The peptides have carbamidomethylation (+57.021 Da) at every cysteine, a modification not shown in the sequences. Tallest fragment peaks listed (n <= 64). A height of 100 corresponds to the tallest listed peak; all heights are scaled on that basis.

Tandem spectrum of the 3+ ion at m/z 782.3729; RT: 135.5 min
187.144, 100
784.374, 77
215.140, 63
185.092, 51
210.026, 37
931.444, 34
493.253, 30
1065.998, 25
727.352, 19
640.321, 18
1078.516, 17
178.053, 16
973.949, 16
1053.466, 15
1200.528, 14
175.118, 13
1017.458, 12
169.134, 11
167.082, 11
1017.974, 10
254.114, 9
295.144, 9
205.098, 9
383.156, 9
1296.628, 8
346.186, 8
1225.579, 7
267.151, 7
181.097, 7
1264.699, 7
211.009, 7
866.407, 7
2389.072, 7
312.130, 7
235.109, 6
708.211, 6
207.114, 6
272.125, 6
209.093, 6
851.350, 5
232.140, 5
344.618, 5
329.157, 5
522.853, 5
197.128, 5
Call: LTPSSEYDRAFFFGSFFNGR
Probability: 99%
Runners-up: none
Theoretical neutral mass: 2344.0913 Da | Error: +2.4 ppm | Cleavages seen: 14 of 19 | Protein: Large ribosomal subunit protein uL4m (LtaPh_1112600, A0A640KBE3) | Neutral mass: 2344.097 Da
Peak identities: 175.12 [y1 +R] | 232.14 [y2 +G] | 346.19 [y3 +N] | 493.25 [y4 +F] | 640.32 [y5 +F] | 727.35 [y6 +S] | 784.37 [y7 +G] | 931.44 [y8 +F] | 1078.52 [y9 +F] | 1225.58 [y10 +F] | 1296.63 [y11 +A] | 973.95 [y16^2+] | 1017.46 [y17^2+ +S] | 1066.00 [y18^2+ +P] | 215.14 [b2 +LT] | 329.16 [y3-17] | 197.13 [b2-18] | 187.14 [a2] | 167.08 [internal-PS-18] | 185.09 [internal-PS] | 205.10 [internal-FG] | 207.11 [internal-SF-28] | 235.11 [internal-SF] | 254.11 [internal-PSS-18] | 267.15 [internal-FF-28] | 272.13 [internal-PSS] | 295.14 [internal-FF]

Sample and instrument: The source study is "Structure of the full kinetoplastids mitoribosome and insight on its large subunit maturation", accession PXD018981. The study covers Leishmania tarentolae and Trypanosoma cruzi cruzi. Proteolysis was carried out with trypsin. Measured on Q Exactive (HCD).